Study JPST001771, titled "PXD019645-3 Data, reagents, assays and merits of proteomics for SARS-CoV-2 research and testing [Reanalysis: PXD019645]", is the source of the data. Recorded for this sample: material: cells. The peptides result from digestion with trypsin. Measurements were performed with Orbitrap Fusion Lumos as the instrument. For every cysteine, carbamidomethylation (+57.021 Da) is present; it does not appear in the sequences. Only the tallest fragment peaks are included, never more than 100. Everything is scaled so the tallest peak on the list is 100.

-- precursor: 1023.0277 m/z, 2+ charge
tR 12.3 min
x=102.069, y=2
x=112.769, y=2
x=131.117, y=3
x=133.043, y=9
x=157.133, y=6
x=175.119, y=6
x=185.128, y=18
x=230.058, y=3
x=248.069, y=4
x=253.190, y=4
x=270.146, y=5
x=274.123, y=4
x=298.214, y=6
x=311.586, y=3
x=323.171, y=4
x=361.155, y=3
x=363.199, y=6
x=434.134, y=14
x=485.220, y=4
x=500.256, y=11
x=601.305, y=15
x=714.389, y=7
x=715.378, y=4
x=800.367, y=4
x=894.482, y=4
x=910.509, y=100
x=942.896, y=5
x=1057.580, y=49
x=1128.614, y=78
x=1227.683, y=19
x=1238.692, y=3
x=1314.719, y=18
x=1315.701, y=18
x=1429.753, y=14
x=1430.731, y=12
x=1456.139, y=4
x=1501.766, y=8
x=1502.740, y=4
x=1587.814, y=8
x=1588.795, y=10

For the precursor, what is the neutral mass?
The expression (m/z − 1.00728) × 2 evaluates to 2044.041 Da.

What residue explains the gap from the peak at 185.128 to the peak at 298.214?
The match is leucine or isoleucine (L/I): gap 113.086, residue mass 113.084.

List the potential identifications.
LALCSADSVAFPVLTHSTR 0.99

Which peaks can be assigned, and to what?
ion	m/z
y8	910.509
y10	1128.614
y9	1057.580
y11	1227.683
y12	1314.719
b2	185.128
y5	601.305
internal-CSAD	434.134
y13	1429.753
y4	500.256
Imm-C(cam)	133.043
y15	1587.814
y6	714.389
y3	363.199
a2	157.133
b3	298.214
y1	175.119
internal-LC	274.123
internal-CS	248.069
b8-H2O	800.367
y13 2+	715.378
internal-LCS	361.155
internal-CS-H2O	230.058

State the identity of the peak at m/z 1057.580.
Peak at m/z 1057.580, assigned y9: the last 9 residues (FPVLTHSTR), charge 1+.